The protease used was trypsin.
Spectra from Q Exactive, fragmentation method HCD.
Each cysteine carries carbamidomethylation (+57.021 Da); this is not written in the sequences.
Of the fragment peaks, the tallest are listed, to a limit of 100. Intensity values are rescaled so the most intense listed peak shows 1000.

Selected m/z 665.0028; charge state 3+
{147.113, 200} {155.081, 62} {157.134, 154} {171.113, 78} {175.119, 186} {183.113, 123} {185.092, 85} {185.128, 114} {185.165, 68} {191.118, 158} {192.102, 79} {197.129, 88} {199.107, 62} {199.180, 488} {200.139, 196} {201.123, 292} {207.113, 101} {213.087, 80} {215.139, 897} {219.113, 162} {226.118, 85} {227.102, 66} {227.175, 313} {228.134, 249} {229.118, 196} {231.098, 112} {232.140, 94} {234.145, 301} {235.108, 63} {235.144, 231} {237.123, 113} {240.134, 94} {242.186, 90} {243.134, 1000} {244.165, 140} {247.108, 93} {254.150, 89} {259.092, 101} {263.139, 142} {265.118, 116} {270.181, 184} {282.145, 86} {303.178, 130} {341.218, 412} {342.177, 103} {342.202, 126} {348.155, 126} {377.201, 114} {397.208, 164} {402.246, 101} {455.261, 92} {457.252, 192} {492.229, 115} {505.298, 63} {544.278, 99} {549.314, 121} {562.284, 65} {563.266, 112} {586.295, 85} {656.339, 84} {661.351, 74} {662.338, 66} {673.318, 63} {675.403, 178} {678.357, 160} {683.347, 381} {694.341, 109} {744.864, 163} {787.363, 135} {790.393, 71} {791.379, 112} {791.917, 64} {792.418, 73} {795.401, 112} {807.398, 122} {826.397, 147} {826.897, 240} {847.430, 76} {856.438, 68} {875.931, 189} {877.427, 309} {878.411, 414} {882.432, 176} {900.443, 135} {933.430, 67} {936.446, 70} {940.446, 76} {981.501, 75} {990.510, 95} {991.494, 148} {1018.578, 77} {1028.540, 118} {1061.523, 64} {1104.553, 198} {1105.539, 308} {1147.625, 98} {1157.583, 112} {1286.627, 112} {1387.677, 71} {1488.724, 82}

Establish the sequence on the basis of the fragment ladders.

The precursor appears at m/z 665.0028 with charge 3+; its neutral mass is 1991.987 Da.

From a start of water plus a proton (19.018), the y ions read from the C-terminal end:
y1 147.113: +128.095 = K
y2 234.145: +87.032 = S
y3 397.208: +163.063 = Y
y4 544.278: +147.070 = F
y5 673.318: +129.040 = E
y6 787.363: +114.045 = N
y7 900.443: +113.080 = L/I
y8 1028.540: +128.097 = K
y9 1157.583: +129.043 = E
y10 1286.627: +129.044 = E
y11 1387.677: +101.050 = T
y12 1488.724: +101.047 = T
Gap from the last y ion to MH+: 504.27 = a stretch of undetermined residues

The b ladder begins at 1.007 (a proton) and is read from the N-terminus:
b2 243.134: +242.127 = possibly E + L/I, or K + N
b3 342.202: +99.068 = V

Given the precursor mass, the b ion at 342.202 and the y ion at 1488.724 break bonds that are 163.08 apart: Y

Reading, N- to C-terminus: <242.127>VYTTEEKLNEFYSK (unresolved stretches are given as masses). Leu and Ile weigh the same, so both are written L.

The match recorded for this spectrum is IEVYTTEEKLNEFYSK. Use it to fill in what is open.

242.127 = IE (calculated 242.127)
Its calculated mass is 1991.973 Da, and the precursor gives 1991.987.

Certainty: very high
Interpreted peaks: 147.113 y1, 199.107 y3^2, 215.139 a2, 234.145 y2, 243.134 b2, 342.202 b3, 397.208 y3, 544.278 y4, 673.318 y5, 694.341 y11^2, 744.864 y12^2, 787.363 y6, 826.397 y13^2, 826.897 y13^2 iso1, 875.931 y14^2, 882.432 y7-H2O, 900.443 y7, 940.446 y15^2, 1028.540 y8, 1157.583 y9, 1286.627 y10, 1387.677 y11, 1488.724 y12
Probable second peptide in the scan: LLNLSEVANTEK, 2+, precursor 665.87. Ions: 227.175 b2, 341.218 b3, 377.201 y3, 562.284 y5, 661.351 y6, 790.393 y7, 877.427 y8, 990.510 y9, 1104.553 y10